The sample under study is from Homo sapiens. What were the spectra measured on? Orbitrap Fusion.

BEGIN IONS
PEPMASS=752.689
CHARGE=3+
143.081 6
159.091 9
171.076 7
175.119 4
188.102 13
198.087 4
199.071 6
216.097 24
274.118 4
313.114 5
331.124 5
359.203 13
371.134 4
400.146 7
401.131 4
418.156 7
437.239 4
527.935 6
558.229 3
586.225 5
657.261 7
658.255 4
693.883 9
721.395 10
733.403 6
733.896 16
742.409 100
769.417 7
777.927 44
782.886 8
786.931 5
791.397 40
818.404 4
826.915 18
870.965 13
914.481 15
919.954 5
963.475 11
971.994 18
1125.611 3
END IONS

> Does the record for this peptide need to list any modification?
Yes. To report: phosphorylation on S16.

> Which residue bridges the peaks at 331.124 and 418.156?
A residue mass of 87.032, that of serine (S), matches the observed gap of 87.032.

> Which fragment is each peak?
* 159.09 = immonium W
* 175.12 = y1
* 188.10 = a2
* 198.09 = b2-H2O
* 199.07 = b2-NH3
* 216.10 = b2
* 274.12 = int SW
* 313.11 = b3-H2O
* 331.12 = b3
* 359.20 = y3
* 400.15 = b4-H2O
* 401.13 = b4-NH3
* 418.16 = b4
* 437.24 = int PPLE
* 586.23 = b5-H2O
* 657.26 = b6-H2O
* 658.26 = b6-H2O M+1
* 693.88 = y12-H3PO4++
* 742.41 = y13-H3PO4++
* 777.93 = y14-H3PO4++
* 782.89 = y13-NH3++
* 791.40 = y13++
* 818.40 = y14-NH3++
* 826.92 = y14++
* 870.97 = y15-H3PO4++
* 914.48 = y16-H3PO4++
* 919.95 = y15++
* 963.48 = y16++
* 971.99 = y17-H3PO4++

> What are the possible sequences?
#1 NTDSWAPPLEIVNHRS(ph)PSR (prob. 0.95)